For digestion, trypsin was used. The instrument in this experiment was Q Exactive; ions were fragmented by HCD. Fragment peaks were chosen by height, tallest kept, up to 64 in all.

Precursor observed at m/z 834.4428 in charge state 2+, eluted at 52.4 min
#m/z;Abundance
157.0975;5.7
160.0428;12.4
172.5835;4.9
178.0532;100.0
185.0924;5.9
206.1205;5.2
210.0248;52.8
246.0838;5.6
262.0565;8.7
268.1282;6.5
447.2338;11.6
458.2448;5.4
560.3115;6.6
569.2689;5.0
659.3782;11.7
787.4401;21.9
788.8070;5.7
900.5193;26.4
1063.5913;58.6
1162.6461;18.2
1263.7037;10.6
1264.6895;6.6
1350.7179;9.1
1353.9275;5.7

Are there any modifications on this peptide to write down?
No modifications to list.

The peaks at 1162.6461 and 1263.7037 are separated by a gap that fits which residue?
That is a gap of 101.0576, so it matches threonine (T) (residue mass 101.0477).

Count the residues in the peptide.
It contains 16 residues.

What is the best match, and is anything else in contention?
YGPSTVYLQVIGSGAR - 99%

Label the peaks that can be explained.
- int(PS-CO), 157.0975
- int(PS), 185.0924
- y5, 447.2338
- y6, 560.3115
- y7, 659.3782
- y8, 787.4401
- y9, 900.5193
- y10, 1063.5913
- y11, 1162.6461
- y12, 1263.7037
- y13, 1350.7179

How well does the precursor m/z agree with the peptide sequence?
The calculated m/z equals 834.4412; accordingly, the error equals +1.9 ppm.

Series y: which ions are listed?
y5, y6, y7, y8, y9, y10, y11, y12 and y13.

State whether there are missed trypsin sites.
No missed sites.